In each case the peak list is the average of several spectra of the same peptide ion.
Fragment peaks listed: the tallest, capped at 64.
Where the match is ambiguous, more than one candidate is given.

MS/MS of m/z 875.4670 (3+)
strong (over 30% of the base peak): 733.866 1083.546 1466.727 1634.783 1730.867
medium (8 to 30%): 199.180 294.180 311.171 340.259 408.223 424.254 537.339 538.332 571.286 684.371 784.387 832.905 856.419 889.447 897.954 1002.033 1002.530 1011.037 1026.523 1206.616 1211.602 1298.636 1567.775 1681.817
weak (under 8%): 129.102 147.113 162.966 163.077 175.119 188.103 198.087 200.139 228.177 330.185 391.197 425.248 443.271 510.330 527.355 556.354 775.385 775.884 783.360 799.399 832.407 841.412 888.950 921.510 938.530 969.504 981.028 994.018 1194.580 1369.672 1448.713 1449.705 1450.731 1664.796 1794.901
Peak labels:
- y1, 147.113
- y2, 294.180
- y3, 408.223
- y4, 571.286
- y5, 684.371
- y6, 799.399
- y7, 856.419
- y8, 969.504
- y9, 1026.523
- y10, 1083.546
- y11, 1211.602
- y12, 1298.636
- y13, 1369.672
- y14, 1466.727
- y14 2+, 733.866
- y15, 1567.775
- y15 2+, 784.387
- y16, 1681.817
- y16 2+, 841.412
- y17, 1794.901
- y17 2+, 897.954
- y19 2+, 1011.037
- y1-H2O, 129.102
- y3-NH3, 391.197
- y11-NH3, 1194.580
- y14-H2O, 1448.713
- y14-NH3, 1449.705
- y15-H2O 2+, 775.385
- y15-NH3 2+, 775.884
- y16-NH3, 1664.796
- y16-H2O 2+, 832.407
- y16-NH3 2+, 832.905
- y17-H2O 2+, 888.950
- y17-NH3 2+, 889.447
- y19-H2O 2+, 1002.033
- y19-NH3 2+, 1002.530
- ILI internal, 340.259
- y14-NH3 iso1, 1450.731
Candidates, best first:
1. M[Oxidation]KTARILINTPASQGGIGDLYNFK (almost certain, 99%)
Modified residues: oxidation on M1
Formula: C116H190N32O35S
Theoretical neutral mass: 2623.3792 Da
Intensity explained: 61%
Protein match: Bifunctional aldehyde-alcohol dehydrogenase AdhE (adhE, P0A9Q7)
Location: 389-412
Taxon: Escherichia coli
Residues whose order the peaks leave open: M1-R5

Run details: Material from Escherichia coli was analysed. Spectra were acquired by HCD fragmentation.